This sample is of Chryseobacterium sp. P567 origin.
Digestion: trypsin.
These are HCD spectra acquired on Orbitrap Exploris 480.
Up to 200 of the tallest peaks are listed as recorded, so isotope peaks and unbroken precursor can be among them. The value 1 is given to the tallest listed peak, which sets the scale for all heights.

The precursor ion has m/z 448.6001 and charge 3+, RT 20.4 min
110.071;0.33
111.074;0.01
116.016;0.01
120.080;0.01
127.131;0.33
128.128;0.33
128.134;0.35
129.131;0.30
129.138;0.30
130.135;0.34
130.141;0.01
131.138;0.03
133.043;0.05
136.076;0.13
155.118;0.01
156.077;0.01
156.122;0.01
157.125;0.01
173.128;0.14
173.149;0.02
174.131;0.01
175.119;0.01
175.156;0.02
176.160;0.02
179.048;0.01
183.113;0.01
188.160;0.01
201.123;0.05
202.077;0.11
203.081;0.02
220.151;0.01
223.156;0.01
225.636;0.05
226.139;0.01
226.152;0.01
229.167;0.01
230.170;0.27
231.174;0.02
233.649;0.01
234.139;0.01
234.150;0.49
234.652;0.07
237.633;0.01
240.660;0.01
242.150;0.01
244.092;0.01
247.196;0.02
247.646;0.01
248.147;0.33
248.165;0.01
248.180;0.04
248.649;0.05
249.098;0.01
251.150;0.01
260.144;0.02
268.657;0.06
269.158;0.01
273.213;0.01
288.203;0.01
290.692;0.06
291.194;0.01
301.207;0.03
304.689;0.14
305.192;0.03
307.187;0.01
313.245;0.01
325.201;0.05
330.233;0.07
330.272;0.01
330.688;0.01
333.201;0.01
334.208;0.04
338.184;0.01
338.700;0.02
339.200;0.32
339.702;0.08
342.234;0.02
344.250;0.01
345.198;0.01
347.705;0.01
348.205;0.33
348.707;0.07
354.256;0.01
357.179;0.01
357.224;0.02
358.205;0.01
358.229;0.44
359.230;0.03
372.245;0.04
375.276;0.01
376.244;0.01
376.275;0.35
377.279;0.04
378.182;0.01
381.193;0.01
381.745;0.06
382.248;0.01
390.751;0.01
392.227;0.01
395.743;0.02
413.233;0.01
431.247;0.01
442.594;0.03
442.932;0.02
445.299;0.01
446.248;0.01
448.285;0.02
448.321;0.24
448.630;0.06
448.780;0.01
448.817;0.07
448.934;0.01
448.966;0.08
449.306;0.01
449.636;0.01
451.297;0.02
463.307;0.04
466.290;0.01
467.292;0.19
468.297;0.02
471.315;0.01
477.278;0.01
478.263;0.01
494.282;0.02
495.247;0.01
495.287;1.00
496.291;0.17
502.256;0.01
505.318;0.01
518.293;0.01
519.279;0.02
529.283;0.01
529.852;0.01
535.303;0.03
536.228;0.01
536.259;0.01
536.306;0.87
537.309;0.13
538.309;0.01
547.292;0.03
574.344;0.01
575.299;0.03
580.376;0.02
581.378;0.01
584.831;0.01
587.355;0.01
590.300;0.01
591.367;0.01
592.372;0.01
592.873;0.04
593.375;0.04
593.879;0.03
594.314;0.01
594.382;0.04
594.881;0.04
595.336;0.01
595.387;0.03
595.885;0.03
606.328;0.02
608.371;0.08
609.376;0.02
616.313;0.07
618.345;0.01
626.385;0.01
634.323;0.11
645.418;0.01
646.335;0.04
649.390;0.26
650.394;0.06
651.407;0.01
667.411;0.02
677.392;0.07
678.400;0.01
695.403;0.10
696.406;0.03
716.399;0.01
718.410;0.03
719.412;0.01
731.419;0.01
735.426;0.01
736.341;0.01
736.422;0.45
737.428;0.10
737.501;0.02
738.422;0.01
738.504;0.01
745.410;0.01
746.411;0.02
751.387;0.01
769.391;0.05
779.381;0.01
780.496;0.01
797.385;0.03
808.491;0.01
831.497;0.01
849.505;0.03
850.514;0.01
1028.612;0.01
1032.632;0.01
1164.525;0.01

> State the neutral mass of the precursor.
With 1.00728 as the proton mass, (m/z − 1.00728) × 3 = 1342.778 Da.

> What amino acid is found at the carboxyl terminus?
Lysine (K).

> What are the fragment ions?
y1 376.275
y2 536.306
y2++ 268.657
y3 649.390
y3++ 325.201
y4 736.422
y5 849.505
b1 358.229
b2 495.287
b2++ 248.147
b3 608.371
b3++ 304.689
b4 695.403
b4++ 348.205
b5 808.491
y2-H2O 518.293
y2-NH3 519.279
y2-NH3++ 260.144
y4-H2O 718.410
y5-H2O 831.497
b2-H2O 477.278
b2-NH3 478.263
b4-H2O 677.392
b4-H2O++ 339.200
b5-H2O++ 395.743
a1 330.233
a2 467.292
a3 580.376
a4 667.411
a5 780.496
precursor-H2O+++ 442.594
internal-LS-CO 173.128
internal-LS-H2O 183.113
internal-LS 201.123
internal-HL-CO 223.156
internal-HL 251.150
internal-HLS 338.184
imm(H) 110.071
imm(C(cam)) 133.043
intact tag 230.170
tag reporter 127.131
tag reporter 128.128
tag reporter 128.134
tag reporter 129.131
tag reporter 129.138
tag reporter 130.135
tag reporter 130.141
tag reporter 131.138
imm(H) isotope 111.074
internal-LS-CO isotope 174.131
intact tag isotope 231.174
b2++ isotope 248.649
y2++ isotope 269.158
b3++ isotope 305.192
b4-H2O++ isotope 339.702
b4++ isotope 348.707
b1 isotope 359.230
y1 isotope 377.279
precursor-H2O+++ isotope 442.932
a2 isotope 468.297
b2 isotope 496.291
y2 isotope 537.309
y2 2nd isotope 538.309
a3 isotope 581.378
b3 isotope 609.376
y3 isotope 650.394
b4-H2O isotope 678.400
b4 isotope 696.406
y4-H2O isotope 719.412
y4 isotope 737.428
y5 isotope 850.514

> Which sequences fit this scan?
(tmt)-QHLSIC(cam)K(tmt) (high, 99%)

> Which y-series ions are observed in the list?
y1, y2, y3, y4 and y5.

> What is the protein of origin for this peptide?
Aminotransferase class I/II-fold pyridoxal phosphate-dependent enzyme (EG352_04965, A0AAD0YU44, Chryseobacterium indologenes), residues 211 to 217; number of other genes with the same peptide: 3.